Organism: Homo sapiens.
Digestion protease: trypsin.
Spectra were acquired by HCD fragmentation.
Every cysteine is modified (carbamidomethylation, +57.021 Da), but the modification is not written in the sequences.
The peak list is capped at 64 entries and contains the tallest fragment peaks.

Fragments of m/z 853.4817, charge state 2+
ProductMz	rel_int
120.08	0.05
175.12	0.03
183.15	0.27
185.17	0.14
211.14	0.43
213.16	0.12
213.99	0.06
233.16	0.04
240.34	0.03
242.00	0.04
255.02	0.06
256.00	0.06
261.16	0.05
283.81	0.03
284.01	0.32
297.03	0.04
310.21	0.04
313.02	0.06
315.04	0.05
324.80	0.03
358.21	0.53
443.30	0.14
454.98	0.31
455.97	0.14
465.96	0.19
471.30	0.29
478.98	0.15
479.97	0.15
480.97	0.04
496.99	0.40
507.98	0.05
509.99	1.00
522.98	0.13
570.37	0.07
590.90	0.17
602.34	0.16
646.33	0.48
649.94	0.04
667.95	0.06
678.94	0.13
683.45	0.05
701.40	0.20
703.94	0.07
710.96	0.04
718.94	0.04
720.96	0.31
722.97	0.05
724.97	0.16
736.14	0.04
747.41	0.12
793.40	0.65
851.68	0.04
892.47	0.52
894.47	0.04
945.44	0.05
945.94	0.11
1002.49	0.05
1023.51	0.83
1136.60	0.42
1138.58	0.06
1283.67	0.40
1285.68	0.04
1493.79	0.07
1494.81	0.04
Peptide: VLPLFIMVFPGMVSR
How sure: 99%
Modified residues: none; Formula: C82H132N18O17S2; Intensity explained: 46%; Organism: Homo sapiens; Stretches of unproven order: V1-L2, P10-S14
Explained peaks:
- 120.08: F immonium
- 175.12: y1
- 185.17: a2
- 213.16: b2
- 310.21: b3
- 358.21: internal PLF
- 471.30: internal LPLF
- 570.37: b5
- 602.34: internal PLFIM
- 646.33: y6
- 683.45: b6
- 701.40: internal PLFIMV
- 747.41: y13^2
- 793.40: y7
- 892.47: y8
- 1023.51: y9
- 1136.60: y10
- 1283.67: y11